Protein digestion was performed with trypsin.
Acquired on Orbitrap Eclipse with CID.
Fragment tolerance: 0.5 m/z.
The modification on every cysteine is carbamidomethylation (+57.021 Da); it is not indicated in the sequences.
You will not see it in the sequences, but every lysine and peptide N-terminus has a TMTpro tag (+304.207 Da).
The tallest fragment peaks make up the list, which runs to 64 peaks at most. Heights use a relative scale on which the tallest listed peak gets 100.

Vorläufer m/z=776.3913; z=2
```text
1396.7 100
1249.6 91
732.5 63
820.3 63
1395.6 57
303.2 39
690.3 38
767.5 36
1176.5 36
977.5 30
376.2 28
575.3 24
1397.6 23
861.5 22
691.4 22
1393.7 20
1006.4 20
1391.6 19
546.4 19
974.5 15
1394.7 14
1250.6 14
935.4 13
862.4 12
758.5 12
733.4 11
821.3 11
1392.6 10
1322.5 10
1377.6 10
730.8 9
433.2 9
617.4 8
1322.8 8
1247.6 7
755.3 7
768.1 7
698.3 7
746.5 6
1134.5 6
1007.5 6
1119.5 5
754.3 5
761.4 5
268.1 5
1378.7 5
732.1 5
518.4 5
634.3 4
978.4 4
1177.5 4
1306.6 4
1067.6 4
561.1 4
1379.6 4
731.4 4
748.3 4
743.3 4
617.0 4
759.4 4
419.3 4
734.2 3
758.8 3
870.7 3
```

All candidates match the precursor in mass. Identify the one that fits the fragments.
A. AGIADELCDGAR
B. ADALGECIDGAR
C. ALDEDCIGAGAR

A - AGIADELCDGAR. Matched ions (b and y): 18 for A, 11 for B and 7 for C.

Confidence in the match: 0.99
Matched peaks:
m/z 303.2: y3
m/z 691.4: y6
m/z 820.3: y7
m/z 935.4: y8
m/z 1006.4: y9
m/z 1119.5: y10
m/z 1176.5: y11
m/z 376.2: b1
m/z 433.2: b2
m/z 546.4: b3
m/z 617.4: b4
m/z 732.5: b5
m/z 861.5: b6
m/z 974.5: b7
m/z 1134.5: b8
m/z 1249.6: b9
m/z 1306.6: b10
m/z 1377.6: b11
m/z 561.1: y5-NH3
m/z 518.4: a3
m/z 767.5: p-H2O++
m/z 733.4: b5 13C
m/z 821.3: y7 13C
m/z 862.4: b6 13C
m/z 1007.5: y9 13C
m/z 1177.5: y11 13C
m/z 1250.6: b9 13C
m/z 1378.7: b11 13C